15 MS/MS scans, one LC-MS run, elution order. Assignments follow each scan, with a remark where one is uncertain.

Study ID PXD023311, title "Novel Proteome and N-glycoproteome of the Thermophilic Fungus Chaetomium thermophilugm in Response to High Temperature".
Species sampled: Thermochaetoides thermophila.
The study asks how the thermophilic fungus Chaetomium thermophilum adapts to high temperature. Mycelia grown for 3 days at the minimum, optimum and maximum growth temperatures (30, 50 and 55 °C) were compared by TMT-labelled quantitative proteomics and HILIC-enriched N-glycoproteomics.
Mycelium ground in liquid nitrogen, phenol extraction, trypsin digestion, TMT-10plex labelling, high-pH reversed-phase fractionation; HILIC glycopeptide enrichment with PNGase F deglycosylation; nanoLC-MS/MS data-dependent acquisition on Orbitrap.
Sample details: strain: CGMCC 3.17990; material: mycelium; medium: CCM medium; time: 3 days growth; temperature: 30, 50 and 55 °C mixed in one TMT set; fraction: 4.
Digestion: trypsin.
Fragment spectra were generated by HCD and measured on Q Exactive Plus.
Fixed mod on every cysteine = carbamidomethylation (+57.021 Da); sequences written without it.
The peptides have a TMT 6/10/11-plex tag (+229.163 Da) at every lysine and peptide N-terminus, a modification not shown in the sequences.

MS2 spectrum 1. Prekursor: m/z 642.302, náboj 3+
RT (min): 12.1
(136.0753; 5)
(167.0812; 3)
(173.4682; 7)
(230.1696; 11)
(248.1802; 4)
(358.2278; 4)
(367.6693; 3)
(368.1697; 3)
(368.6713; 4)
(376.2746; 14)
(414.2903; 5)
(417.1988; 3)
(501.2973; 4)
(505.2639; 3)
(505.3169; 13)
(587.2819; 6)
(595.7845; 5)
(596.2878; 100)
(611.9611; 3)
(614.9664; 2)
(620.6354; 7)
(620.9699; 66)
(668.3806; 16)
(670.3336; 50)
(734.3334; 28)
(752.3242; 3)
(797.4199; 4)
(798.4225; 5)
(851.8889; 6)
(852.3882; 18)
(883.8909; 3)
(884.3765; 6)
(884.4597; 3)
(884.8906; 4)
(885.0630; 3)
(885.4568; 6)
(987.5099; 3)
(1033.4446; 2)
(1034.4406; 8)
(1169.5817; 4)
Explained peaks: no assignments
Likeliest peptide: none found

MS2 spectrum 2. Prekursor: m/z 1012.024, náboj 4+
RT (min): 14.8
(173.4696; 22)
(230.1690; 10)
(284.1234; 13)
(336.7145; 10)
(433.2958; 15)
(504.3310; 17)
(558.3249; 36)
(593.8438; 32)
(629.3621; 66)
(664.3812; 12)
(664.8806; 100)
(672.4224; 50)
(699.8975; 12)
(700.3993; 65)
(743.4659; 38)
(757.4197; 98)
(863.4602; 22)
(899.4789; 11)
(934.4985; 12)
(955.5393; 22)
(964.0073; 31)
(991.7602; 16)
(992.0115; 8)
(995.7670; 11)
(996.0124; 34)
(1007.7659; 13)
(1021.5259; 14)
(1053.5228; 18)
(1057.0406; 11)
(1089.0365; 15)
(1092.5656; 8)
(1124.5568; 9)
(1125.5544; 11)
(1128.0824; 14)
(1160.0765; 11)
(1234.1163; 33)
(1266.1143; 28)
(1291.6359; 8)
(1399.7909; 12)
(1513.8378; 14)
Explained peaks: 433.2958 y2+ | 504.3310 y3+ | 672.4224 y5+ | 336.7145 y5++ | 743.4659 y6+ | 955.5393 y8+ | 996.0124 y15++ | 1053.5228 y16++ | 1089.0365 y17++ | 1124.5568 y18++ | 1160.0765 y19++ | 1266.1143 y21++ | 558.3249 b6++ | 593.8438 b7++ | 629.3621 b8++ | 664.8806 b9++ | 1399.7909 b10+ | 700.3993 b10++ | 1513.8378 b11+ | 757.4197 b11++ | 863.4602 b13++ | 934.4985 b15++ | 964.0073 y15-CH4SO++ | 1021.5259 y16-CH4SO++ | 1057.0406 y17-CH4SO++ | 1092.5656 y18-CH4SO++ | 1128.0824 y19-CH4SO++ | 1234.1163 y21-CH4SO++ | 995.7670 parent-CH4SO++++ | 284.1234 int(PDA) | 230.1690 tag ion
Likeliest peptide: AKQEAEAAAANPDAAAN(+0.98)GTKDEEM(+15.99)PDAPAAGK as its M+1 isotope - probable
Monoisotopic mass: 4043.0565 Da
Intensity explained: 88%

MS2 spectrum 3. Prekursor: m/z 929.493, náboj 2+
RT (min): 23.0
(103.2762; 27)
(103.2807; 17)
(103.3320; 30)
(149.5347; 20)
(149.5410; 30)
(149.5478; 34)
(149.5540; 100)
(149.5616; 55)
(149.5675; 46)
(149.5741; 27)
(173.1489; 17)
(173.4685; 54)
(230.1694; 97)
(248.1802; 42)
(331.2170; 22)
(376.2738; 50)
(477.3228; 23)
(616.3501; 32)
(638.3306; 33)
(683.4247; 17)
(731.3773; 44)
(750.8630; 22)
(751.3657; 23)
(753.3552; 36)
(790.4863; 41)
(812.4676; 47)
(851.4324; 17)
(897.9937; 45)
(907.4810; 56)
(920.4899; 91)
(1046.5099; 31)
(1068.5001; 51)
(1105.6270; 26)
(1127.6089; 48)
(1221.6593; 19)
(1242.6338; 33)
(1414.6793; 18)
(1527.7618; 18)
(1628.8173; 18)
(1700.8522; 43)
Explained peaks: 376.2738 y1+ | 477.3228 y2+ | 790.4863 y5+ | 1127.6089 y8+ | 1242.6338 y9+ | 1414.6793 y11+ | 1527.7618 y12+ | 331.2170 b1+ | 616.3501 b4+ | 731.3773 b5+ | 1068.5001 b8+ | 920.4899 parent-H2O++ | 230.1694 tag ion
Likeliest peptide: TIGDDLSDEAITK and a sodium ion in place of a proton (+21.982 Da), position not fixed by the fragments - probable

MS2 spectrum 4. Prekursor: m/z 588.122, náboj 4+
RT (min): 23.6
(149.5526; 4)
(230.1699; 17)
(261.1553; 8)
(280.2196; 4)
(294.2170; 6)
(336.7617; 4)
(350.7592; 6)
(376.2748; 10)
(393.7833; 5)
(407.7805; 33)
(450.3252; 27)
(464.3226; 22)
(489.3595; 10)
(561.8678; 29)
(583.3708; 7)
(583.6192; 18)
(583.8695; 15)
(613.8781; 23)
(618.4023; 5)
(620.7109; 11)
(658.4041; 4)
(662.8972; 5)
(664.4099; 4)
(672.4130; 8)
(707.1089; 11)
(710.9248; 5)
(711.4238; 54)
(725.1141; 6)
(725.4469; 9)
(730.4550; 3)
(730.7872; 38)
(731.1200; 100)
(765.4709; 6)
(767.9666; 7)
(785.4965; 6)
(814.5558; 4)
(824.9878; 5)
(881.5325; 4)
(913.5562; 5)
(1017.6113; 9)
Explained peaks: 376.2748 y1+ | 489.3595 y2+ | 618.4023 y3+ | 765.4709 y4+ | 561.8678 y5++ | 662.8972 y7++ | 711.4238 y8++ | 767.9666 y9++ | 824.9878 y10++ | 881.5325 y11++ | 294.2170 b1++ | 350.7592 b2++ | 814.5558 b3+ | 407.7805 b3++ | 464.3226 b4++ | 613.8781 b7++ | 620.7109 b10+++ | 658.4041 b11+++ | 583.3708 parent-H2O++++ | 583.6192 parent-NH3++++ | 230.1699 tag ion | 583.8695 parent-NH3++++ isotope
Likeliest peptide: KLNLPSDKFELK as its M+1 isotope - secure
Monoisotopic mass: 2347.4650 Da
Intensity explained: 54%

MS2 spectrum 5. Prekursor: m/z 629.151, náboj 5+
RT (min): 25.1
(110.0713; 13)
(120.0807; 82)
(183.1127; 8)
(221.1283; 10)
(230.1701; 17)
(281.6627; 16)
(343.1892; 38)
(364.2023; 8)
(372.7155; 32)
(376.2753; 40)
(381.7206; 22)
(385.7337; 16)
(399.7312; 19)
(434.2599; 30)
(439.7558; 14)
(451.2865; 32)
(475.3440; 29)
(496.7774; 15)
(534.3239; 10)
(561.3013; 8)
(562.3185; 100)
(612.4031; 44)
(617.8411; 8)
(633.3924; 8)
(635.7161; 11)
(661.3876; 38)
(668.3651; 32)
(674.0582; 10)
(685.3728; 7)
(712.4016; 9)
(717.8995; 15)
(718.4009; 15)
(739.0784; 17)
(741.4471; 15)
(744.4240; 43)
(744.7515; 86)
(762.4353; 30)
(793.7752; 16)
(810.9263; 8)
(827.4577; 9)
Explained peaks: 376.2753 y1+ | 475.3440 y2+ | 612.4031 y3+ | 741.4471 y4+ | 439.7558 y5++ | 496.7774 y6++ | 561.3013 y7++ | 617.8411 y8++ | 668.3651 y9++ | 717.8995 y10++ | 635.7161 y12+++ | 674.0582 y13+++ | 712.4016 y14+++ | 744.7515 y15+++ | 793.7752 y16+++ | 827.4577 y17+++ | 434.2599 b2+ | 562.3185 b3+ | 661.3876 b4+ | 762.4353 b5+ | 744.4240 b5-H2O+ | 534.3239 a3+ | 633.3924 a4+ | 685.3728 int(PDDK) | 110.0713 imm. H | 120.0807 imm. F | 230.1701 tag ion | 718.4009 y10++ isotope
Likeliest peptide: GFQVTFPDDKIVTLENHEHVK as its M+1 isotope - secure
Monoisotopic mass: 3139.7275 Da
Intensity explained: 77%

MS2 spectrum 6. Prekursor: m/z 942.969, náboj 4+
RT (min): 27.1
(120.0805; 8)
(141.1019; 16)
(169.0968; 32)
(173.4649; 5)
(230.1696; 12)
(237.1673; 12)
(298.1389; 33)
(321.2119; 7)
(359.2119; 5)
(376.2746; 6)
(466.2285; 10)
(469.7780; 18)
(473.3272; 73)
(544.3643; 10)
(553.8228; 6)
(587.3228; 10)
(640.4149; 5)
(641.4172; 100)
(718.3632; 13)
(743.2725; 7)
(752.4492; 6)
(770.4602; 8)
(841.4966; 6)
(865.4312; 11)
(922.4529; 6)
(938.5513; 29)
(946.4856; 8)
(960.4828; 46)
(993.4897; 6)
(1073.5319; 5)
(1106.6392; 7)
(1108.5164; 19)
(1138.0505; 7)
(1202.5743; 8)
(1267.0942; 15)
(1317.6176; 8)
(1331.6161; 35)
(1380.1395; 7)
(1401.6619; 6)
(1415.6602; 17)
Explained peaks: 376.2746 y1+ | 473.3272 y2+ | 237.1673 y2++ | 544.3643 y3+ | 641.4172 y4+ | 321.2119 y4++ | 770.4602 y5+ | 841.4966 y6+ | 938.5513 y7+ | 469.7780 y7++ | 1106.6392 y9+ | 553.8228 y9++ | 359.2119 b1+ | 587.3228 b3+ | 718.3632 b4+ | 865.4312 b5+ | 922.4529 b6+ | 993.4897 b7+ | 1108.5164 b8+ | 960.4828 b13++ | 1073.5319 b15++ | 1138.0505 b16++ | 1202.5743 b17++ | 1267.0942 b18++ | 1331.6161 b19++ | 1380.1395 b20++ | 1415.6602 b21++ | 752.4492 y5-H2O+ | 141.1019 int(PA-CO) | 169.0968 int(PA) | 298.1389 int(EPA) | 466.2285 int(PAPAE) | 743.2725 int(PEEEEE) | 120.0805 imm. F | 230.1696 tag ion
Likeliest peptide: EVEMFGADFSGYKPEEEEEPAPAEPAPK as its M+1 isotope - secure
Monoisotopic mass: 3766.8533 Da
Intensity explained: 95%

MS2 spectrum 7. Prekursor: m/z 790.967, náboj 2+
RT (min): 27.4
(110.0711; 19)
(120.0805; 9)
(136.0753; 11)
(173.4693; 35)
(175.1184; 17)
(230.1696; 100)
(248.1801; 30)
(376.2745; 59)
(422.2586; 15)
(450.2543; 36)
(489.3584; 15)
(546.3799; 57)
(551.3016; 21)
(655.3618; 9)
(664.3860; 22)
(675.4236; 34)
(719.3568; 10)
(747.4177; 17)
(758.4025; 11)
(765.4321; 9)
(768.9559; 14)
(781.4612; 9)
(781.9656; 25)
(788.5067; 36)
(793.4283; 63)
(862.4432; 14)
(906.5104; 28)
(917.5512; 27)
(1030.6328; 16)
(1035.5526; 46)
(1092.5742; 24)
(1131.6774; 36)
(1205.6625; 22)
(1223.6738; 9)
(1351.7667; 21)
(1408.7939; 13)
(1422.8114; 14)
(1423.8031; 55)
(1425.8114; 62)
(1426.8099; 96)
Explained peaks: no assignments
Likeliest peptide: unidentified

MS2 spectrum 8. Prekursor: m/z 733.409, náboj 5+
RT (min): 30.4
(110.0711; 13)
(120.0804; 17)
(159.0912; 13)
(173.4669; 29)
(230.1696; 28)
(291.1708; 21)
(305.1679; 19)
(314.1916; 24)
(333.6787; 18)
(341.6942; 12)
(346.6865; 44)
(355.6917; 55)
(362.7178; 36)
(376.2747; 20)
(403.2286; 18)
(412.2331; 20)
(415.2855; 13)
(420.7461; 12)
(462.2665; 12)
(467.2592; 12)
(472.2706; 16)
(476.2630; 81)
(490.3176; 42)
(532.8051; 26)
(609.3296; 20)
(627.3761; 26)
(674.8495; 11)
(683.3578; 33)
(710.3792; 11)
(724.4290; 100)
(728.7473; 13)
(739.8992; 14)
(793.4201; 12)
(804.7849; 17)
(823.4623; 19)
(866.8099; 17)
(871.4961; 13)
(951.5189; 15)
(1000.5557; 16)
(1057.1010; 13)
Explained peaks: 376.2747 y1+ | 490.3176 y2+ | 627.3761 y3+ | 314.1916 y3++ | 724.4290 y4+ | 362.7178 y4++ | 871.4961 y5+ | 291.1708 y5+++ | 793.4201 y11++ | 1000.5557 y13++ | 1057.1010 y14++ | 728.7473 y15+++ | 804.7849 y17+++ | 866.8099 y18+++ | 472.2706 b2+ | 609.3296 b3+ | 305.1679 b3++ | 710.3792 b4+ | 355.6917 b4++ | 823.4623 b5+ | 412.2331 b5++ | 951.5189 b6+ | 476.2630 b6++ | 532.8051 b7++ | 683.3578 b9++ | 739.8992 b10++ | 346.6865 b4-H2O++ | 403.2286 b5-H2O++ | 467.2592 b6-H2O++ | 674.8495 b9-NH3++ | 415.2855 int(GK) | 110.0711 imm. H | 120.0804 imm. F | 159.0912 imm. W | 230.1696 tag ion
Likeliest peptide: QNHTLQLWDLALGKPVQEFNFPHNK as its M+1 isotope - secure
Monoisotopic mass: 3661.0138 Da
Intensity explained: 91%

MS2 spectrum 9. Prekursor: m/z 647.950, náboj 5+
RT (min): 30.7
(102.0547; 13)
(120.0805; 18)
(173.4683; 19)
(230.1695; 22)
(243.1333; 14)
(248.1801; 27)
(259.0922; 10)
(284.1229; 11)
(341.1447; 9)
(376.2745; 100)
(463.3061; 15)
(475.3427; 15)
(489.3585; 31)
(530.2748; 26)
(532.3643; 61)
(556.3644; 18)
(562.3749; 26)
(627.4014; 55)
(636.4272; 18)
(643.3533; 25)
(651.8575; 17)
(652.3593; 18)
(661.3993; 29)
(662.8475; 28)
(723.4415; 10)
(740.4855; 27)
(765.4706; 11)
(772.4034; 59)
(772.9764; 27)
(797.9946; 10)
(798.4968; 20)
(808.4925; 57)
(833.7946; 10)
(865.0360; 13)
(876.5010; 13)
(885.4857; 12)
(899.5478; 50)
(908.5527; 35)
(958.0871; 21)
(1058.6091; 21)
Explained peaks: 376.2745 y1+ | 489.3585 y2+ | 636.4272 y3+ | 765.4706 y4+ | 530.2748 b3+ | 643.3533 b4+ | 772.4034 b5+ | 885.4857 b6+ | 876.5010 y5-H2O+ | 102.0547 imm. E | 120.0805 imm. F | 230.1695 tag ion
Likeliest peptide: ANN(+0.98)LEIEEVETDVKNPSEEFLK - uncertain; else AN(+0.98)NLEIEEVETDVKNPSEEFLK - uncertain

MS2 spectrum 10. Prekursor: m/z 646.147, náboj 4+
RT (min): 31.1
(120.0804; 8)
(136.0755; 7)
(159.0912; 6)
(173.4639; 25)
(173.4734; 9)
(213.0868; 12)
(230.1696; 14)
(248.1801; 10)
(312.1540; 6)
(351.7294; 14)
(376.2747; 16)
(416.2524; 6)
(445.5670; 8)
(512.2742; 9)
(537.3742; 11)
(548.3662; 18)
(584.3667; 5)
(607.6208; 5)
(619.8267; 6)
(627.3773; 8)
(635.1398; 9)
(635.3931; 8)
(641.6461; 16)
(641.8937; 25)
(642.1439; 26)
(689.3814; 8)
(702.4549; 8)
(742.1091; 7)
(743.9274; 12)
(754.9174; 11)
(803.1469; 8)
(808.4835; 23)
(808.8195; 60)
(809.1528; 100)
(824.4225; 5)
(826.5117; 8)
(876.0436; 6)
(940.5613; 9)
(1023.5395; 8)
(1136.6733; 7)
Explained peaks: 376.2747 y1+ | 537.3742 y5++ | 826.5117 y10++ | 876.0436 y11++ | 584.3667 y11+++ | 940.5613 y12++ | 627.3773 y12+++ | 702.4549 b2+ | 351.7294 b2++ | 416.2524 b3++ | 754.9174 b9++ | 641.6461 parent-H2O++++ | 641.8937 parent-NH3++++ | 230.1696 tag ion | 642.1439 parent-NH3++++ isotope
Likeliest peptide: KDEVNTLLDKLNLK with a sodium ion in place of a proton (+21.982 Da); the site is not settled - uncertain

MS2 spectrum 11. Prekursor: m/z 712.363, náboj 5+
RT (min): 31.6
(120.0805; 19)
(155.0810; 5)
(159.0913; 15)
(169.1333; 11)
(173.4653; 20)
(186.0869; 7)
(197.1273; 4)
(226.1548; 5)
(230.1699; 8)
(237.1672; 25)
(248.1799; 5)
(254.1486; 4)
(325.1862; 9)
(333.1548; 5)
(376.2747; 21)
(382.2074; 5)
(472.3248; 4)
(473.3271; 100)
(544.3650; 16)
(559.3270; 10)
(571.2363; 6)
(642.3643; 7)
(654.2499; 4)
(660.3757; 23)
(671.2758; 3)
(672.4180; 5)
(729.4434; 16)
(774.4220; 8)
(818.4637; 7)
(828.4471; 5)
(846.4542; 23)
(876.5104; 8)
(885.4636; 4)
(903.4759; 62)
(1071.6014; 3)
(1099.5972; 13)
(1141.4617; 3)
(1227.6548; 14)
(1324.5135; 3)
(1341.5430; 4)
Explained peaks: 376.2747 y1+ | 473.3271 y2+ | 237.1672 y2++ | 544.3650 y3+ | 672.4180 y4+ | 729.4434 y5+ | 876.5104 y6+ | 559.3270 b3+ | 660.3757 b4+ | 846.4542 b5+ | 903.4759 b6+ | 1099.5972 b8+ | 1227.6548 b9+ | 642.3643 b4-H2O+ | 828.4471 b5-H2O+ | 885.4636 b6-H2O+ | 818.4637 a5+ | 1071.6014 a8+ | 155.0810 int(GP) | 169.1333 int(PV-CO) | 186.0869 int(NA) | 197.1273 int(PV) | 254.1486 int(GPV) | 325.1862 int(PVQ) | 333.1548 int(FGQ) | 382.2074 int(GPVQ) | 671.2758 int(PEGSNW) | 120.0805 imm. F | 159.0913 imm. W | 230.1699 tag ion
Likeliest peptide: VTETWGPVQPEGSNWGNNNAAELFGQAPK as its M+1 isotope - probable
Monoisotopic mass: 3555.7788 Da
Intensity explained: 88%

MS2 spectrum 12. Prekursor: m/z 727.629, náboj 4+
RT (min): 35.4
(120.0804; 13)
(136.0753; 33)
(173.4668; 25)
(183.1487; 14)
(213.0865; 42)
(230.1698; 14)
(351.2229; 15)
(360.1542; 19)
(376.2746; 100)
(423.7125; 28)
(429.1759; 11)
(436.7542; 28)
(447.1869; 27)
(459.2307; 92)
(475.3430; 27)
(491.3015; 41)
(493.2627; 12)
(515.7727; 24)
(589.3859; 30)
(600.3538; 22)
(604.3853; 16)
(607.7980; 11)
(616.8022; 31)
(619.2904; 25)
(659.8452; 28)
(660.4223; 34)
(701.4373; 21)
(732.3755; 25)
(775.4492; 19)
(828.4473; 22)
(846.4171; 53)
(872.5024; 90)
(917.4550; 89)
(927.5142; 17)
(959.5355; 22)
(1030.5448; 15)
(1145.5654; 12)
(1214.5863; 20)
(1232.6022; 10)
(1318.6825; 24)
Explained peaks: 376.2746 y1+ | 475.3430 y2+ | 589.3859 y3+ | 660.4223 y4+ | 775.4492 y5+ | 872.5024 y6+ | 436.7542 y6++ | 959.5355 y7+ | 1318.6825 y10+ | 659.8452 y10++ | 619.2904 b3+ | 732.3755 b4+ | 846.4171 b5+ | 917.4550 b6+ | 1030.5448 b7+ | 1145.5654 b8+ | 1232.6022 b9+ | 1214.5863 b9-H2O+ | 213.0865 int(PD) | 360.1542 int(PDF) | 447.1869 int(LDSM) | 120.0804 imm. F | 136.0753 imm. Y | 230.1698 tag ion
Likeliest peptide: Q(-17.03)DYLNALDSMIIPDFSPDANVK - uncertain

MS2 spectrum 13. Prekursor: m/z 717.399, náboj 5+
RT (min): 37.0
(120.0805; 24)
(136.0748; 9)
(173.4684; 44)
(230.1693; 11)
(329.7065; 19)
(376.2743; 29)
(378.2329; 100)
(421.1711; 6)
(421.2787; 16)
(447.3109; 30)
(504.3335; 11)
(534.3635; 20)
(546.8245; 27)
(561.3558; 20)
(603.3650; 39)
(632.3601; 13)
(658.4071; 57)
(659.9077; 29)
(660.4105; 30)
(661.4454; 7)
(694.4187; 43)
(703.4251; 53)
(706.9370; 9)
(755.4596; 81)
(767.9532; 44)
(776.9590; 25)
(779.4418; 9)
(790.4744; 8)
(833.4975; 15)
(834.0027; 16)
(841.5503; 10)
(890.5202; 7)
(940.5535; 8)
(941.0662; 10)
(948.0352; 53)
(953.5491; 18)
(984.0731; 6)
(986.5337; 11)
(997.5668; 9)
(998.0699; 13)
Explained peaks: 376.2743 y1+ | 504.3335 y2+ | 561.3558 y3+ | 658.4071 y4+ | 329.7065 y4++ | 755.4596 y5+ | 378.2329 y5++ | 546.8245 b5++ | 603.3650 b6++ | 659.9077 b7++ | 703.4251 b8++ | 776.9590 b9++ | 833.4975 b10++ | 890.5202 b11++ | 948.0352 b12++ | 997.5668 b13++ | 694.4187 b8-H2O++ | 767.9532 b9-H2O++ | 421.1711 int(QYE) | 120.0805 imm. F | 136.0748 imm. Y | 230.1693 tag ion | 660.4105 b7++ isotope | 834.0027 b10++ isotope | 998.0699 b13++ isotope
Likeliest peptide: KQTFELLSFINDVVNQYEQAPPGQK as its M+2 isotope - probable
Monoisotopic mass: 3579.9546 Da
Intensity explained: 78%

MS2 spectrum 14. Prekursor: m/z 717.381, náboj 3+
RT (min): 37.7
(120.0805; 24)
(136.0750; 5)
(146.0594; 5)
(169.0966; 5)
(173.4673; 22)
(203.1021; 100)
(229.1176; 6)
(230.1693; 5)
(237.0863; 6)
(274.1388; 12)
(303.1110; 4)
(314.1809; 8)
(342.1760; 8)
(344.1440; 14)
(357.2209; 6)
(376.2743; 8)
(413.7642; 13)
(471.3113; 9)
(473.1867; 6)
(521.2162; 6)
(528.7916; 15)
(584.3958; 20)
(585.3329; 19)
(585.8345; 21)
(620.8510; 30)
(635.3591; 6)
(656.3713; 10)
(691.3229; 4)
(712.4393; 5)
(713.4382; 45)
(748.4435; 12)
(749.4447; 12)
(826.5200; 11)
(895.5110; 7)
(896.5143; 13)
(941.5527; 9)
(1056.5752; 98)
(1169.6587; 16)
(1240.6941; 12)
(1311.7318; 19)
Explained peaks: 203.1021 y2+ | 274.1388 y3+ | 471.3113 b2+ | 584.3958 b3+ | 713.4382 b4+ | 826.5200 b5+ | 941.5527 b6+ | 1056.5752 b7+ | 1169.6587 b8+ | 1240.6941 b9+ | 1311.7318 b10+ | 169.0966 int(AP) | 229.1176 int(LD) | 344.1440 int(LDD) | 473.1867 int(ELDD) | 120.0805 imm. F | 230.1693 tag ion
Likeliest peptide: QLLELDDLAAFM(+15.99)GGGVAPS as its M+1 isotope - probable
Monoisotopic mass: 2148.0976 Da
Intensity explained: 63%

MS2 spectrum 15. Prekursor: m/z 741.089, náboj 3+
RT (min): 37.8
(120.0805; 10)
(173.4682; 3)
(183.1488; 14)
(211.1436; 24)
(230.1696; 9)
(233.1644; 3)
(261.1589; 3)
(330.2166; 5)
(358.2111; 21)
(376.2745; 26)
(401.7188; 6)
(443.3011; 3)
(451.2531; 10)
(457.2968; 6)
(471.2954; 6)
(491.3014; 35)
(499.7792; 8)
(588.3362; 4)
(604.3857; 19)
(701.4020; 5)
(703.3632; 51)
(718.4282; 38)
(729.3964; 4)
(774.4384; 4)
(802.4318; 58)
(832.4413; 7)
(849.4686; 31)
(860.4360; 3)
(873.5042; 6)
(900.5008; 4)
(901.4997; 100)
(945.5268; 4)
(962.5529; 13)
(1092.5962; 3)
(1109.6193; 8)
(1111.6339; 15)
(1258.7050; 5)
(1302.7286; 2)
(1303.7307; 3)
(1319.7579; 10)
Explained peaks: 376.2745 y1+ | 491.3014 y2+ | 604.3857 y3+ | 718.4282 y4+ | 849.4686 y5+ | 962.5529 y6+ | 1109.6193 y7+ | 1319.7579 y9+ | 457.2968 b3+ | 588.3362 b4+ | 703.3632 b5+ | 802.4318 b6+ | 901.4997 b7+ | 1111.6339 b9+ | 1258.7050 b10+ | 701.4020 y4-NH3+ | 832.4413 y5-NH3+ | 945.5268 y6-NH3+ | 1092.5962 y7-NH3+ | 1302.7286 y9-NH3+ | 774.4384 a6+ | 873.5042 a7+ | 183.1488 int(PL-CO) | 211.1436 int(PL) | 233.1644 int(LF-CO) | 261.1589 int(LF) | 358.2111 int(PLF) | 471.2954 int(PLFL) | 120.0805 imm. F | 230.1696 tag ion | 1303.7307 y9-NH3+ isotope
Likeliest peptide: AGVMDVVPLFLMNLDK as its M+1 isotope - secure
Monoisotopic mass: 2219.2464 Da
Intensity explained: 92%